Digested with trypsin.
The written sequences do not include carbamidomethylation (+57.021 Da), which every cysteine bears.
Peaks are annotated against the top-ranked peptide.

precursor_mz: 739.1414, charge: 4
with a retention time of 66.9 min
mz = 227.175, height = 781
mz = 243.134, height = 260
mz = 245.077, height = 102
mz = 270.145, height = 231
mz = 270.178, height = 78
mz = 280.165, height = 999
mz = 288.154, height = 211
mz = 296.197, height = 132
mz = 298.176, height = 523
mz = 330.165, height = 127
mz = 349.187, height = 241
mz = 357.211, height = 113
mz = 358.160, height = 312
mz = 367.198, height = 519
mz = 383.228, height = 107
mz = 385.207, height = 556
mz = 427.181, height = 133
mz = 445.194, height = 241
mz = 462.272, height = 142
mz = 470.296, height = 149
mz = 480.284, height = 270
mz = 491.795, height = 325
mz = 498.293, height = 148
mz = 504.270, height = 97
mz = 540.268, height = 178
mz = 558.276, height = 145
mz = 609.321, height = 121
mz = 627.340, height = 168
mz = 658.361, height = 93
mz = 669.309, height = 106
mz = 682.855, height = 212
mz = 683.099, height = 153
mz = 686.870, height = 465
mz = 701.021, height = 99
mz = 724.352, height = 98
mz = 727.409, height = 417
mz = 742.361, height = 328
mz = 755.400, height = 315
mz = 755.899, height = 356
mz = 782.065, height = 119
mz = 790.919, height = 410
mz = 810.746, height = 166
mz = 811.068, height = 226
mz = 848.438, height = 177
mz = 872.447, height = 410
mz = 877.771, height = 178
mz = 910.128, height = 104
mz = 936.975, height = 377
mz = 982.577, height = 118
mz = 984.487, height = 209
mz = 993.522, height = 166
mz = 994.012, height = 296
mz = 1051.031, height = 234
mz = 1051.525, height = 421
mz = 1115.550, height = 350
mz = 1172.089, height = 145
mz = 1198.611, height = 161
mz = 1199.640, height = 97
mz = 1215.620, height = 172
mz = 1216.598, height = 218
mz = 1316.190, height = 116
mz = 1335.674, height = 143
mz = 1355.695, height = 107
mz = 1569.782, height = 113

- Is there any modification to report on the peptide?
  The answer is no.

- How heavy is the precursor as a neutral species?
  2952.536 Da, obtained as 4 × (m/z − 1.00728).

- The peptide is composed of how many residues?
  26 residues.

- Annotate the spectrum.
    727.409 y6
  982.577 y8 +VR
  491.795 y8²⁺
  658.361 y11²⁺ +FGE
  686.870 y12²⁺ +G
  755.400 y13²⁺ +H
  790.919 y14²⁺ +A
  872.447 y15²⁺ +Y
  936.975 y16²⁺ +E
  993.522 y17²⁺ +L
  1051.031 y18²⁺ +D
  701.021 y18³⁺
  1115.550 y19²⁺ +E
  1172.089 y20²⁺ +L
  1215.620 y21²⁺ +S
  810.746 y21³⁺
  848.438 y22³⁺ +L
  227.175 b2 +II
  1355.695 b12-H2O
  270.145 int(SLS-H2O)
  280.165 int(IPS-H2O)
  288.154 int(SLS)
  298.176 int(IPS)
  330.165 int(SLE)
  358.160 int(LED)
  385.207 int(PSLS)
  445.194 int(SLED)
  498.293 int(PSLSL)
  627.340 int(PSLSLE)
  755.899 y13²⁺+i
  1051.525 y18²⁺+i

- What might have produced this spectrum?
  IIPSLSLEDLEYAHGFGEVRPQVLDR (0.99)

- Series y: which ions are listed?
  y6, y8, y11, y12, y13, y14, y15, y16, y17, y18, y19, y20, y21 and y22.

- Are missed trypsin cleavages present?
  No missed sites.